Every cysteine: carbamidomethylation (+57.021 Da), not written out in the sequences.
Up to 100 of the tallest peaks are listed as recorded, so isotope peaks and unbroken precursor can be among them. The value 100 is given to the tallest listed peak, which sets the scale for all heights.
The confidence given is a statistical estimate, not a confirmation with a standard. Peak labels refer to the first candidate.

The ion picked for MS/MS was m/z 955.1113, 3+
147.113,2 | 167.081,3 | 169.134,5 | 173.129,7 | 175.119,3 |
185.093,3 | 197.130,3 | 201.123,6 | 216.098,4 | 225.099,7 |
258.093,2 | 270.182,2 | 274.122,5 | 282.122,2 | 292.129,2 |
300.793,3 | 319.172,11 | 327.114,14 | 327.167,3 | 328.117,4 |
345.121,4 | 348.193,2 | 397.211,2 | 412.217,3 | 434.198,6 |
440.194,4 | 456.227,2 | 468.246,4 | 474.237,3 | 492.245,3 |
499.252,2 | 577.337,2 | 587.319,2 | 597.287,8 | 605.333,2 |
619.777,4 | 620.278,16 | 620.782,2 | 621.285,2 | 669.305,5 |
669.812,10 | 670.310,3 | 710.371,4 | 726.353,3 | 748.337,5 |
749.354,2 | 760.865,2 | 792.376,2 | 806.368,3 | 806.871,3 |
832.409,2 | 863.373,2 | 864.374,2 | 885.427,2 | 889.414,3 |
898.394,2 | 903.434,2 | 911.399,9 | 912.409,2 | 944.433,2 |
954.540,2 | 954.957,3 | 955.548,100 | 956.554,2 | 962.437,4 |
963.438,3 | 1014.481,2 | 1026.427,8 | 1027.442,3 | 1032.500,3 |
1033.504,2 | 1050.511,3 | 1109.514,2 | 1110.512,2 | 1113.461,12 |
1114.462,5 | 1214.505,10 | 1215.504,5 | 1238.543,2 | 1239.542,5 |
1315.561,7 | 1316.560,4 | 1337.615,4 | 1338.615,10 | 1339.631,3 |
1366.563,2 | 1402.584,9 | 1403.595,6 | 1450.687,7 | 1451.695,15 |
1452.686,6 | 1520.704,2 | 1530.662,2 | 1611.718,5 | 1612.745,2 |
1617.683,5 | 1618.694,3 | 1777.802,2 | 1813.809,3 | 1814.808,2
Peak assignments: [(175.119, "y1"), (319.172, "y3"), (434.198, "y4"), (620.278, "y5"), (748.337, "y6"), (911.399, "y7"), (1026.427, "y8"), (1113.461, "y9"), (1214.505, "y10"), (1315.561, "y11"), (1402.584, "y12"), (1530.662, "y13"), (1617.683, "y14"), (1813.809, "y16"), (201.123, "b2"), (348.193, "b3"), (492.245, "b5"), (605.333, "b6"), (1050.511, "b11"), (898.394, "y16-H2O(2+)"), (474.237, "b5-H2O"), (587.319, "b6-H2O"), (832.409, "b9-H2O"), (1032.500, "b11-H2O"), (173.129, "a2"), (577.337, "a6"), (292.129, "FSG internal"), (397.211, "AEPV internal"), (412.217, "PVSQ internal"), (499.252, "PVSQS internal"), (621.285, "y5 iso1"), (912.409, "y7 iso1"), (1033.504, "b11-H2O iso1"), (1114.462, "y9 iso1"), (1215.504, "y10 iso1"), (1316.560, "y11 iso1"), (1403.595, "y12 iso1"), (1618.694, "y14 iso1"), (1814.808, "y16 iso1")]
Candidate: SIFSGIGSTAEPVSQSTTSDYQWDGSR - fairly confident
Mods: none; Molecular formula: C122H183N33O47; Calculated monoisotopic mass: 2862.2944 Da; Precursor error: +6.2 ppm; Matched intensity: 36%; Protein: Protein LYRIC (Mtdh, Q9Z1W6); Position in protein: 343-369; Organism: Rattus norvegicus

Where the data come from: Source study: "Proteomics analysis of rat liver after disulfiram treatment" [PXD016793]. This one is from Rattus norvegicus. The sample: strain: Sprague-Dawley; material: liver; treatment: disulfiram; dose: 100 mg/kg body weight; medium: standard diet; time: 12 weeks. Enzymatic digestion was performed using trypsin. Peptides were fragmented with HCD and the spectra were recorded on Q Exactive.